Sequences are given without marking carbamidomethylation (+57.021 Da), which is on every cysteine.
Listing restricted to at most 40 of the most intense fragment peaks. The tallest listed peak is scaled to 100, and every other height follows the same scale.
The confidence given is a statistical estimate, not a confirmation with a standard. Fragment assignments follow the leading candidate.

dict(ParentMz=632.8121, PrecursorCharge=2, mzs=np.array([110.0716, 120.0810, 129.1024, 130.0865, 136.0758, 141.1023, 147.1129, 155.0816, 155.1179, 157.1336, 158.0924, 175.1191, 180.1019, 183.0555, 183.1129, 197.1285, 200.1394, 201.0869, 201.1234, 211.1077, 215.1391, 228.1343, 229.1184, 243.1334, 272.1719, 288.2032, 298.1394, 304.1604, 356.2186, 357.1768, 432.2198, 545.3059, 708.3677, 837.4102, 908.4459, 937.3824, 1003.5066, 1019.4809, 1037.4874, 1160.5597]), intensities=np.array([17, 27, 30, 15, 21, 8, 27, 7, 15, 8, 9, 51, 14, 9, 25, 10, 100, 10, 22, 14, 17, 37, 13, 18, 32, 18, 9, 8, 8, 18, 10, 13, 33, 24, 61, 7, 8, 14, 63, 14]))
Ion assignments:
175.1191  y1 +R
304.1604  y2 +E
432.2198  y3 +Q
545.3059  y4 +L
708.3677  y5 +Y
837.4102  y6 +E
908.4459  y7 +A
1037.4874  y8 +E
228.1343  b2 +NL
357.1768  b3 +E
158.0924  y1-NH3
1019.4809  y8-H2O
211.1077  b2-NH3
200.1394  a2
201.0869  internal EA
215.1391  internal LE-CO
243.1334  internal LE
136.0758  Imm-Y
Sequence: NLEAEYLQER
Match probability: 99%
PTMs: none; Chemical formula: C54H85N15O20; Calculated monoisotopic mass: 1263.6095 Da; Matched intensity: 60%; Bonds covered: 8 of 9; Observed mass: 1263.610 Da; Order not shown by the fragments: N1-L2

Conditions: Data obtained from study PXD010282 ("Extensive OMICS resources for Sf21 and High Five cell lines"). The study's record names Spodoptera frugiperda and Trichoplusia ni. Sample details: strain: Sf21; material: cells; extract: tryptic peptides, high pH reversed-phase prefractionated; method: MaxQuant Andromeda peak list, HCD FTMS. Protein digestion was performed with trypsin. Where isotope peaks gave a fragment's charge, it was converted to its singly charged m/z.